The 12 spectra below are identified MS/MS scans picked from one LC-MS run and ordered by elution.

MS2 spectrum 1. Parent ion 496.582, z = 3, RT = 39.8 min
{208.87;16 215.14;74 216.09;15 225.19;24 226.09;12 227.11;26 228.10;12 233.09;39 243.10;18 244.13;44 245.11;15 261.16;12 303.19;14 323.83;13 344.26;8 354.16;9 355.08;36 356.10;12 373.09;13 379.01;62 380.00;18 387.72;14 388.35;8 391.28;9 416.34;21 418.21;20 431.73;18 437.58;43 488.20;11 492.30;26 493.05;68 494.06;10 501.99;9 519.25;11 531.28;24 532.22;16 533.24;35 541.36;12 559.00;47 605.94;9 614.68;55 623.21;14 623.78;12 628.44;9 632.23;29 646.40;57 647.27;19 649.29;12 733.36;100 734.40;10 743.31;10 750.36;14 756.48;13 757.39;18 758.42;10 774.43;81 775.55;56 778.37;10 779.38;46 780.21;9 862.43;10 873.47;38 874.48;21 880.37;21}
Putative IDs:
1. ELEDQVQDDLKR (prob. 0.99)
Elemental formula: C61H102N18O25
Theoretical neutral mass: 1486.7264 Da
Bonds covered: 8 of 11
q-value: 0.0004
Cleavage: one end was not made by the enzyme
Assignments: 215.14 is a2; 243.10 is b2; 303.19 is y2; 323.83 is y5^2+; 354.16 is b3-18; 387.72 is y6^2+; 416.34 is y3; 437.58 is y7^2+; 531.28 is y4; 559.00 is y9^2+; 623.78 is y10^2+; 646.40 is y5; 647.27 is y5 13C; 774.43 is y6; 873.47 is y7; 874.48 is y7 13C

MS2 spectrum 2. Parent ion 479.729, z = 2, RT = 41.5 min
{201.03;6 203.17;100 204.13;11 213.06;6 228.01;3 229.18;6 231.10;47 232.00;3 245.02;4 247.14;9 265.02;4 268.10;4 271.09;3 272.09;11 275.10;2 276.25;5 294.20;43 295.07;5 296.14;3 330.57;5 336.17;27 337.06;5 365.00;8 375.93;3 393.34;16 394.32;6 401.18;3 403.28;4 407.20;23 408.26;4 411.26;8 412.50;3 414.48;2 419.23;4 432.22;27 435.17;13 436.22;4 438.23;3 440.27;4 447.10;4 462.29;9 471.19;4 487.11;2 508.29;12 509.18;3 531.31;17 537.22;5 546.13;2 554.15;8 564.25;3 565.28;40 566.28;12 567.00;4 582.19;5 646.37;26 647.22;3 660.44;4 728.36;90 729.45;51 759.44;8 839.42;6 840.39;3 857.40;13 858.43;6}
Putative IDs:
1. TEYGDVFK (prob. 0.99)
Elemental formula: C44H63N9O15
Theoretical neutral mass: 957.4444 Da
Bonds covered: 6 of 7
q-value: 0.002
Cleavage: one end was not made by the enzyme
Assignments: 203.17 is a2; 213.06 is b2-18; 231.10 is b2; 276.25 is y2-18; 294.20 is y2; 393.34 is y3; 508.29 is y4; 509.18 is y4 13C; 565.28 is y5; 728.36 is y6; 729.45 is y6 13C; 839.42 is y7-18; 857.40 is y7; 858.43 is y7 13C

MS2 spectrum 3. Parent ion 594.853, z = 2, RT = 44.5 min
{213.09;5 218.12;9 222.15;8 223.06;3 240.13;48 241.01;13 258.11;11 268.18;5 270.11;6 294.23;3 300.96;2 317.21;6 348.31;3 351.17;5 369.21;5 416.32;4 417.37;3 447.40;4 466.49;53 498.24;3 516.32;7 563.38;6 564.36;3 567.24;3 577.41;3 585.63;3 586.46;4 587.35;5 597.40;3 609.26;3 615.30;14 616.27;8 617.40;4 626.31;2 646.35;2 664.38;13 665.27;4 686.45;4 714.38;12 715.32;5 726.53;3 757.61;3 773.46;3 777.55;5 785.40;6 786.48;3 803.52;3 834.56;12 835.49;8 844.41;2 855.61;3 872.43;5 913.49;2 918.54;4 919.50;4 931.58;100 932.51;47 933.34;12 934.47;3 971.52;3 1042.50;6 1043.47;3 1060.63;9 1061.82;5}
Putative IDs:
1. KEPGITFVVAK (prob. 0.99)
Elemental formula: C56H93N13O15
Theoretical neutral mass: 1187.6914 Da
Bonds covered: 9 of 10
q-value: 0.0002
Cleavage: one end was not made by the enzyme
Assignments: 218.12 is y2; 240.13 is b2-18; 258.11 is b2; 317.21 is y3; 416.32 is y4; 466.49 is y9^2+; 563.38 is y5; 564.36 is y5 13C; 609.26 is b6-17; 626.31 is b6; 646.35 is y6-18; 664.38 is y6; 665.27 is y6 13C; 773.46 is b7; 777.55 is y7; 834.56 is y8; 835.49 is y8 13C; 872.43 is b8; 913.49 is y9-18; 931.58 is y9; 932.51 is y9 13C; 971.52 is b9; 1060.63 is y10; 1061.82 is y10 13C

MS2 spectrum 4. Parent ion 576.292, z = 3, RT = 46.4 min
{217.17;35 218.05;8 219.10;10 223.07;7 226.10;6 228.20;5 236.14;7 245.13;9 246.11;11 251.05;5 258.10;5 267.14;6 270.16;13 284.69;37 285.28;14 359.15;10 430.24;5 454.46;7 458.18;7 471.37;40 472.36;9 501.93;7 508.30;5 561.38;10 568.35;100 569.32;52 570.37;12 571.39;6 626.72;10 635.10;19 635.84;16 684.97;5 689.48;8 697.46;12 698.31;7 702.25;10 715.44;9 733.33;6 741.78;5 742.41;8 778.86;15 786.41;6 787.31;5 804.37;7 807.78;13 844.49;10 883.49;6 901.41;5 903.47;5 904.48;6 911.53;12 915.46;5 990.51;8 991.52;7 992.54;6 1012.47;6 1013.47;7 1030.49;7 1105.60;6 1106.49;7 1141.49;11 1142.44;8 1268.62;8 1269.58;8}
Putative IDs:
1. LMNVKEEWEPPQAR (prob. 0.99)
Elemental formula: C76H119N21O23S
Theoretical neutral mass: 1725.8508 Da
Bonds covered: 11 of 13
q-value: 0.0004
Assignments: 217.17 is a2; 236.14 is y4^2+; 245.13 is b2; 246.11 is y2; 284.69 is y5^2+; 359.15 is b3; 458.18 is b4; 471.37 is y4; 472.36 is y4 13C; 568.35 is y5; 635.10 is y10^2+; 684.97 is y11^2+; 697.46 is y6; 715.44 is b6; 807.78 is y13^2+; 844.49 is b7; 883.49 is y7; 1012.47 is y8; 1013.47 is b8-17; 1030.49 is b8; 1141.49 is y9; 1142.44 is y9 13C

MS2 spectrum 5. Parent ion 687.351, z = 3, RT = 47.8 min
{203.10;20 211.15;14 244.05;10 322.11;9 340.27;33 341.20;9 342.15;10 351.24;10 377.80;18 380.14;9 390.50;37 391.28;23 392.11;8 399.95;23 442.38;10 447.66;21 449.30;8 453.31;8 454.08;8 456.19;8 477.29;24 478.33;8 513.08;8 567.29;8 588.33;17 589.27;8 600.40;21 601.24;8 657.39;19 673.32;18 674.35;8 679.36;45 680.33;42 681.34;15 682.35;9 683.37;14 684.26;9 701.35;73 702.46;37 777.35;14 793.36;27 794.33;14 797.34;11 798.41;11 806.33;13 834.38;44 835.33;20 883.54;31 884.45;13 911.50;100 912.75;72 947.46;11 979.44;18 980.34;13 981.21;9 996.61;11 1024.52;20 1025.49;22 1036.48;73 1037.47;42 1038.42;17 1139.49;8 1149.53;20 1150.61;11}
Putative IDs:
1. LRDSQTPLLGGENPELHPS (prob. 0.99)
Elemental formula: C88H142N26O31
Theoretical neutral mass: 2059.0334 Da
Bonds covered: 10 of 18
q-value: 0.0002
Cleavage: one end was not made by the enzyme
Assignments: 203.10 is y2; 322.11 is y3-18; 340.27 is y3 or y6^2+; 351.24 is b6^2+; 399.95 is b7^2+; 453.31 is y4; 456.19 is b8^2+; 513.08 is b9^2+; 600.40 is b5; 601.24 is b5 13C; 673.32 is a6; 679.36 is y6; 683.37 is b6-18; 701.35 is b6; 702.46 is b6 13C; 793.36 is y7; 794.33 is y7 13C; 798.41 is b7; 883.54 is a8; 911.50 is b8; 979.44 is y9; 980.34 is y9 13C; 1024.52 is b9; 1036.48 is y10; 1037.47 is y10 13C; 1149.53 is y11; 1150.61 is y11 13C

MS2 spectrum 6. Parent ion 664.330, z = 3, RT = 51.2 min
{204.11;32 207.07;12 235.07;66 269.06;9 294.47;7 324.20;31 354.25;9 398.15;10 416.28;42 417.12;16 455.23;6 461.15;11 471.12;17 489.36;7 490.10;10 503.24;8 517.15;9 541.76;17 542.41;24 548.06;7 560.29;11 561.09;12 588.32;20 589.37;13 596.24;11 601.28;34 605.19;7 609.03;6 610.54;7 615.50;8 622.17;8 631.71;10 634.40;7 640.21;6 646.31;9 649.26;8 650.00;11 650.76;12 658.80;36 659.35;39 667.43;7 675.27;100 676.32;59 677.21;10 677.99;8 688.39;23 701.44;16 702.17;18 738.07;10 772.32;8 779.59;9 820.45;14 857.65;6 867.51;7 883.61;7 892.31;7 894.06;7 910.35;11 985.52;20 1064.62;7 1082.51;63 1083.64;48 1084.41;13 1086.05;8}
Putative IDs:
1. GFFHADPHPGNLLATPDGK (prob. 0.99)
Elemental formula: C91H131N25O26
Theoretical neutral mass: 1989.9697 Da
Bonds covered: 13 of 18
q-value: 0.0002
Cleavage: one end was not made by the enzyme
Assignments: 204.11 is y2; 324.20 is a3; 398.15 is y4-18; 416.28 is y4; 417.12 is y4 13C; 455.23 is b8^2+; 471.12 is b4-18; 489.36 is b4; 517.15 is y5; 541.76 is y11^2+; 560.29 is b5; 588.32 is y6; 601.28 is y12-18^2+; 610.54 is y12^2+; 650.00 is y13-18^2+; 659.35 is y13^2+; 675.27 is b6; 701.44 is y7; 738.07 is b14^2+; 772.32 is b7; 779.59 is b15-18^2+; 820.45 is y16^2+; 894.06 is y17^2+; 985.52 is y10; 1064.62 is y11-18; 1082.51 is y11; 1083.64 is y11 13C

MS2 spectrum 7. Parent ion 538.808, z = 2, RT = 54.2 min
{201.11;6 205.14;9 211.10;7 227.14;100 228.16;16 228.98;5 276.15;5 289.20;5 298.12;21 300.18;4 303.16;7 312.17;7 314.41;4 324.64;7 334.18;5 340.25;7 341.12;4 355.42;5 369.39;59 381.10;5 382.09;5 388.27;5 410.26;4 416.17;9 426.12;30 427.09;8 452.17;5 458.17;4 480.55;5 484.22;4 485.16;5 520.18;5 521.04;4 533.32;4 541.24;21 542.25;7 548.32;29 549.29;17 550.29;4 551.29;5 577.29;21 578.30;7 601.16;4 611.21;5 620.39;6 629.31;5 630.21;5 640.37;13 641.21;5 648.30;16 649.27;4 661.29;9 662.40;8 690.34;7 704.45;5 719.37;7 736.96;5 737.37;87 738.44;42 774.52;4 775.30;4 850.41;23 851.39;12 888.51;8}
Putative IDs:
1. LLLPVDGAHAA (prob. 0.99)
Elemental formula: C49H81N13O14
Theoretical neutral mass: 1075.6026 Da
Bonds covered: 6 of 10
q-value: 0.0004
Cleavage: one end was not made by the enzyme
Assignments: 227.14 is b2; 298.12 is y3; 340.25 is b3; 369.39 is y8^2+; 426.12 is y5; 427.09 is y5 13C; 541.24 is y6; 542.25 is y6 13C; 640.37 is y7; 641.21 is y7 13C; 690.34 is b7-18; 719.37 is y8-18; 737.37 is y8; 738.44 is y8 13C; 850.41 is y9; 851.39 is y9 13C; 888.51 is a9

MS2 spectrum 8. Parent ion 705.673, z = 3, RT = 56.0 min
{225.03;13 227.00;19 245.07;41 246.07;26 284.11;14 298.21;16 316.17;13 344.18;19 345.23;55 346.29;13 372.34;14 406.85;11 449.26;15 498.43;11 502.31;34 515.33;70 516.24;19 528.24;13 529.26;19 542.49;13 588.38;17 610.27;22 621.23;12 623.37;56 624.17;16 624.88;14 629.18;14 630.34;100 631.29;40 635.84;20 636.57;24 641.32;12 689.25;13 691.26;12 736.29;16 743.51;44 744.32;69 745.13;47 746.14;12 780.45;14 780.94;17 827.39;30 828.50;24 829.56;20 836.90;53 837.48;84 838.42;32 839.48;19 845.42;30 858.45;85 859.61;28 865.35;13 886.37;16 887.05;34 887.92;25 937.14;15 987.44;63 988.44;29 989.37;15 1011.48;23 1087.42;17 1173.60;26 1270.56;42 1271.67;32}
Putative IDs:
1. SHNYQNTPSVEDLDGLVAR (prob. 0.99)
Elemental formula: C89H139N27O33
Theoretical neutral mass: 2114.0029 Da
Bonds covered: 10 of 18
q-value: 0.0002
Cleavage: one end was not made by the enzyme
Assignments: 225.03 is b2; 345.23 is y3; 372.34 is y7^2+; 502.31 is b4; 515.33 is y5; 516.24 is y5 13C; 629.18 is b11^2+; 630.34 is y6 or b5; 635.84 is y12^2+; 744.32 is b6; 827.39 is b7-18; 845.42 is b7; 858.45 is y8; 859.61 is y8 13C; 886.37 is b16^2+; 937.14 is y17-18^2+; 987.44 is y9; 988.44 is y9 13C; 1173.60 is y11; 1270.56 is y12; 1271.67 is y12 13C

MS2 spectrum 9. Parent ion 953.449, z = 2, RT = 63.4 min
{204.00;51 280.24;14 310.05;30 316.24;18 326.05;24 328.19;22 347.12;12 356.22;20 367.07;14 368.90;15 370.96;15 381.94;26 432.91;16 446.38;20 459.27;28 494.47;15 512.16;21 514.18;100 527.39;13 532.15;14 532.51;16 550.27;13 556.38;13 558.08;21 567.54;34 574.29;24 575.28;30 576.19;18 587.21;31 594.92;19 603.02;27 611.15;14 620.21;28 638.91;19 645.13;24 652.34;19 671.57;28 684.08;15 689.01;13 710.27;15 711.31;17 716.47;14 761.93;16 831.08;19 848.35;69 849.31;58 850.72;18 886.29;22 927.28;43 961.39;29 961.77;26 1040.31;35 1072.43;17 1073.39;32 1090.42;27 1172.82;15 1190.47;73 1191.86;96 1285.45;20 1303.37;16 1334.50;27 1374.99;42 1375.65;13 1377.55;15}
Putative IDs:
1. ESEADALTQIGTDELEGK (prob. 0.90)
Elemental formula: C78H128N20O35
Theoretical neutral mass: 1904.8851 Da
Bonds covered: 8 of 17
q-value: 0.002
Cleavage: one end was not made by the enzyme
Assignments: 204.00 is y2; 328.19 is b3-18; 446.38 is y4; 514.18 is b5-18; 532.15 is b5; 575.28 is y5; 603.02 is b6; 652.34 is y12^2+; 716.47 is b7; 848.35 is y8; 927.28 is b9-18; 961.39 is y9; 1040.31 is b10-18; 1072.43 is y10-17; 1190.47 is y11; 1374.99 is y13

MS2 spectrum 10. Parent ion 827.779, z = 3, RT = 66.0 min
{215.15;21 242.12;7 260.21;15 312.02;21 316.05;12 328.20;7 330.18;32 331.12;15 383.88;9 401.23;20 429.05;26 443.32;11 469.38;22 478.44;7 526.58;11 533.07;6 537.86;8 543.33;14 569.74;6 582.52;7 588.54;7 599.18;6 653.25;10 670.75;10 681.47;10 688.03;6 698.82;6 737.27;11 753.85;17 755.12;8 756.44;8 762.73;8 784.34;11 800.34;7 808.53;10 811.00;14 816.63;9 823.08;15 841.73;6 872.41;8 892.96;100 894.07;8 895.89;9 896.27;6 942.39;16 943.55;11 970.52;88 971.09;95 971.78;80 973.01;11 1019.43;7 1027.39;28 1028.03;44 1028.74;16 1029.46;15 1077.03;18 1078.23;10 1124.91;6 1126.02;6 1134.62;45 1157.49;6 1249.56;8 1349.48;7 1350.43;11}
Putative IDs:
1. LTDVLGVYDRPPSPSEPDAVLLK (prob. 0.99)
Elemental formula: C112H181N27O36
Theoretical neutral mass: 2480.3163 Da
Bonds covered: 10 of 22
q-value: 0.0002
Cleavage: one end was not made by the enzyme
Assignments: 215.15 is b2; 242.12 is y2-18; 260.21 is y2; 312.02 is b3-18; 330.18 is b3; 401.23 is a4; 429.05 is b4; 543.33 is y5; 599.18 is b6; 753.85 is y14^2+; 811.00 is y15^2+; 892.96 is y16^2+; 942.39 is y17^2+; 971.78 is y9; 1027.39 is y19^2+; 1077.03 is y20^2+

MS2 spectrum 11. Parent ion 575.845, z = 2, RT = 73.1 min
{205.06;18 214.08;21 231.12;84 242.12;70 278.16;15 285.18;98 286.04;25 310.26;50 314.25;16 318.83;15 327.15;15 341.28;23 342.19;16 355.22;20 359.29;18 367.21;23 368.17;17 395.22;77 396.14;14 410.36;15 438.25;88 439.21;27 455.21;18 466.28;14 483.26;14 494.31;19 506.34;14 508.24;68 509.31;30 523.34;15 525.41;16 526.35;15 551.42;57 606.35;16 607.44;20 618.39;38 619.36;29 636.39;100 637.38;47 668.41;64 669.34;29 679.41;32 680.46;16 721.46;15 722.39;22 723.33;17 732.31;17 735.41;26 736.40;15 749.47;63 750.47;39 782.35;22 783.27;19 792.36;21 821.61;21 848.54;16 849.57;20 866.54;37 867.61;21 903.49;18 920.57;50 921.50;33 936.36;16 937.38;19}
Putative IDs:
1. GQVPTPVLQIV (prob. 0.99)
Elemental formula: C53H91N13O15
Theoretical neutral mass: 1149.6758 Da
Bonds covered: 5 of 10
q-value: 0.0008
Cleavage: one end was not made by the enzyme
Assignments: 231.12 is y2; 285.18 is b3; 341.28 is y3-18; 359.29 is y3; 466.28 is b5-17; 483.26 is b5; 668.41 is y6; 669.34 is y6 13C; 679.41 is b7; 680.46 is b7 13C; 848.54 is y8-18; 866.54 is y8; 867.61 is y8 13C; 903.49 is b9-17; 920.57 is b9; 921.50 is b9 13C

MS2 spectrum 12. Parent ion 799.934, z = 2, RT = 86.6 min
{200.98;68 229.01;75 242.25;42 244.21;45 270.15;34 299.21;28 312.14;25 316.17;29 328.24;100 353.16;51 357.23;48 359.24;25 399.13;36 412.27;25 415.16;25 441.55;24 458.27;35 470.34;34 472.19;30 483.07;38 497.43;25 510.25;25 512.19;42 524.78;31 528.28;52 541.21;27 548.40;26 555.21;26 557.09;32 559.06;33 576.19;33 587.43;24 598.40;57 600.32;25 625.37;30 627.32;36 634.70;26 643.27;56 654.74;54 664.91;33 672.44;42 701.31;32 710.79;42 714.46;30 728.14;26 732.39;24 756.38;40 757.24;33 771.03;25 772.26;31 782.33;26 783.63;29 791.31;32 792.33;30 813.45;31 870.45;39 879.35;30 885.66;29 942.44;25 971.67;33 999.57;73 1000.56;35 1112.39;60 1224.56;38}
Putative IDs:
1. LDVLSDLNEIQLGVA (prob. 0.99)
Elemental formula: C70H119N17O25
Theoretical neutral mass: 1597.8563 Da
Bonds covered: 9 of 14
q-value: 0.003
Cleavage: one end was not made by the enzyme
Assignments: 200.98 is a2; 229.01 is b2; 328.24 is b3; 359.24 is y4; 510.25 is b5-18; 528.28 is b5; 600.32 is y6; 625.37 is b6-18; 643.27 is b6; 756.38 is b7; 791.31 is p-18^2+; 870.45 is b8; 999.57 is b9; 1000.56 is b9 13C; 1112.39 is b10

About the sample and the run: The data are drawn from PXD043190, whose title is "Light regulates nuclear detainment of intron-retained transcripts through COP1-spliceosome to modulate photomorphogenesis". Species sampled: Arabidopsis thaliana. Experimental condition: genotype: DCS6 overexpression (YFP tag); treatment: immunoprecipitation bait DCS6 (YFP tag). The proteins were cleaved with trypsin. Measured on Orbitrap Fusion (HCD). Fragments were measured at unit resolution, so match them within 0.5 m/z.